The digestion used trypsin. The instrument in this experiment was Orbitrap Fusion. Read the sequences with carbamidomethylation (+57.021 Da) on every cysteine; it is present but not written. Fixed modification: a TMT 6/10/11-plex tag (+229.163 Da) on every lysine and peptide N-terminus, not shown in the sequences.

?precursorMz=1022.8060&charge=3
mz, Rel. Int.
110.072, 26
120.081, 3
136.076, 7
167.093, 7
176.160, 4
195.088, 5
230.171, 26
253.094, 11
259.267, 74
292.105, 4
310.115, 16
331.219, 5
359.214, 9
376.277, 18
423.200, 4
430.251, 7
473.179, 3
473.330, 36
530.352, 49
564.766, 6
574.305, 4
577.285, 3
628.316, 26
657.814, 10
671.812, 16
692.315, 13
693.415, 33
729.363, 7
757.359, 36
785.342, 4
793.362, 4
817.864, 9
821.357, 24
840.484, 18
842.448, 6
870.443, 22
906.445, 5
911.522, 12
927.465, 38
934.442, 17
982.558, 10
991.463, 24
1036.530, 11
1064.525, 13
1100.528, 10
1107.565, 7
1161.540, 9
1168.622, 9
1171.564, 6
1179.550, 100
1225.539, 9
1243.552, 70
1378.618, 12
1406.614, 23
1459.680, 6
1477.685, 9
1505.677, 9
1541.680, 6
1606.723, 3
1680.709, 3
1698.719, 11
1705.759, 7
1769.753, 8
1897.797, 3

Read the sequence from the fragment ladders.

The neutral mass is 3065.396 Da for the 3+ precursor at m/z 1022.8060.

y ladder, read from the C-terminal end, beginning with water plus a proton (19.018):
y1 376.277: +357.259 = K(+229.16)
y2 473.330: +97.053 = P
y3 530.352: +57.022 = G
y4 693.415: +163.063 = Y
y5 840.484: +147.069 = F
y6 911.522: +71.038 = A
y7 982.558: +71.036 = A
y ion 1168.622: +186.064 = a mass that would fit W, or A + D, or E + G
MH+ minus the last y ion: 1897.78 = an open gap

From the N-terminus, the b series, with one proton (1.007) as its origin:
b1 359.214: +358.207 = E with the terminal +229.16
b2 430.251: +71.037 = A
b3 577.285: +147.034 = M(+15.99)
b4 692.315: +115.030 = D
b5 821.357: +129.042 = E
b6 934.442: +113.085 = L/I
b7 991.463: +57.021 = G
b9 1243.552: +252.089 = a mass that would fit D + H
b10 1406.614: +163.062 = Y
b12 1698.719: +292.105 = a mass that would fit E + Y
b13 1769.753: +71.034 = A

Given the precursor mass, the b ion at 1769.753 and the y ion at 1168.622 break bonds that are 129.04 apart: E

The steps fix EAM[Oxidation]DELG[gap 252.089]Y[gap 292.105]AE[gap 186.064]AAFYGPK, where a mass stands for residues that they leave open. Any L could be I.

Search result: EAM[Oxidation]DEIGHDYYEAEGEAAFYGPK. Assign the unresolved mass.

HD weighs 252.086, for the gap of 252.089.
YE weighs 292.106, for the gap of 292.105.
GE weighs 186.064, for the gap of 186.064.
Total: 3065.401 Da calculated, 3065.396 Da from the precursor.

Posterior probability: 0.99
Annotation:
110.072 → Imm-H
120.081 → Imm-F
136.076 → Imm-Y
167.093 → int. GH-CO
195.088 → int. GH
230.171 → cleaved tag
253.094 → int. HD
310.115 → int. GHD
331.219 → a1
359.214 → b1
376.277 → y1
423.200 → int. IGHD
430.251 → b2
473.179 → int. GHDY
473.330 → y2
530.352 → y3
564.766 → b8++
577.285 → b3
628.316 → b4-CH4SO
692.315 → b4
693.415 → y4
757.359 → b5-CH4SO
785.342 → b11++
793.362 → a5
821.357 → b5
840.484 → y5
870.443 → b6-CH4SO
906.445 → a6
911.522 → y6
927.465 → b7-CH4SO
934.442 → b6
982.558 → y7
991.463 → b7
1064.525 → b8-CH4SO
1168.622 → y9
1179.550 → y19-NH3++
1225.539 → b9-H2O
1243.552 → b9
1378.618 → a10
1406.614 → b10
1505.677 → b11-CH4SO
1680.709 → b12-H2O
1698.719 → b12
1705.759 → b13-CH4SO
1769.753 → b13